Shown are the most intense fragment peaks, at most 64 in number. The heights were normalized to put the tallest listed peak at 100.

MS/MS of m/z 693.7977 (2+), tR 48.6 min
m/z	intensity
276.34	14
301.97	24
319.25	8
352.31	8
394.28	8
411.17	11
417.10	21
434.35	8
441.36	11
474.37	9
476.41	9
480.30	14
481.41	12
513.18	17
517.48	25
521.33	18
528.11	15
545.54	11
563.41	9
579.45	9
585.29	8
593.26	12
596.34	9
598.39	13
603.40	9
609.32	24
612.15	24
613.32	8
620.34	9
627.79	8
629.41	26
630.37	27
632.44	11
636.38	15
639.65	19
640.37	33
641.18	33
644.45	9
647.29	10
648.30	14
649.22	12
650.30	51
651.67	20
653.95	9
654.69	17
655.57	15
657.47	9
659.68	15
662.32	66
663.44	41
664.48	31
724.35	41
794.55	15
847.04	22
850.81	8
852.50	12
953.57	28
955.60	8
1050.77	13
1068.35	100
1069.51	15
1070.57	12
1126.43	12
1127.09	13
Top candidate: FK(carb)DTQDEM(ox)DAK (very likely)
Mods: carbamylation on K2 and oxidation on M8
Calculated mass: 1385.5769 Da
Share of listed intensity explained: 24%
Bonds covered: 7 of 10
Observed mass: 1385.581 Da
Peaks accounted for: 1068.35 is y9, 724.35 is y6, 953.57 is y8, 609.32 is y5, 417.10 is b3-NH3, 1069.51 is y9 isotope, 480.30 is y4, 852.50 is y7, 620.34 is y10++, 434.35 is b3, 319.25 is b2

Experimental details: The study covers Triticum aestivum and [Pennisetum] glaucum subsp. monodii. Conditions of this sample: extract: total protein, SDS-PAGE pre-fractionated, in-gel tryptic digest. The proteins were cleaved with trypsin. Note that the data were acquired on LTQ Orbitrap Elite with CID fragmentation. MS2 resolution: low (0.5 m/z tolerance).